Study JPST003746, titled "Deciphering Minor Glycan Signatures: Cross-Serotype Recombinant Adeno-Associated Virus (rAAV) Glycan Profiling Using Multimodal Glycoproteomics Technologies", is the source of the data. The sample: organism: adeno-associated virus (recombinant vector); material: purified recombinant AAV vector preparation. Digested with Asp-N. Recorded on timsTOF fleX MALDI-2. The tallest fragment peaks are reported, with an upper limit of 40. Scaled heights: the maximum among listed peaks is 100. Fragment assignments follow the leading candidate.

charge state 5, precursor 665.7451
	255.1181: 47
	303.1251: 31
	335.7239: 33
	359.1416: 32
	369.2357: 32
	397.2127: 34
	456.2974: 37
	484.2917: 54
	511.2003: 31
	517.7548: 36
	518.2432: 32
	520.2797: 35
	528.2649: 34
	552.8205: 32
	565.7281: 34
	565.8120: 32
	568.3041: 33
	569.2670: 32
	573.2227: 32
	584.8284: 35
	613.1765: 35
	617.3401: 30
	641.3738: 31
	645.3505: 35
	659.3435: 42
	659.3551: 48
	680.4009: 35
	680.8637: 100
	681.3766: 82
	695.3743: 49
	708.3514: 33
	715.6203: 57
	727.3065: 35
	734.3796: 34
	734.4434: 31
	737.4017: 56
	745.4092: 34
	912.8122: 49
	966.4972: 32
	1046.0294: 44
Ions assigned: 484.2917 b4, 659.3435 b11^2, 1046.0294 b18^2, 966.4972 y9-H2O, 568.3041 b5-NH3
Likeliest peptide: DRVITTSTRTWALPTYNNHLYKQISSAST
Posterior probability: 0.60
Neutral mass: 3323.689 Da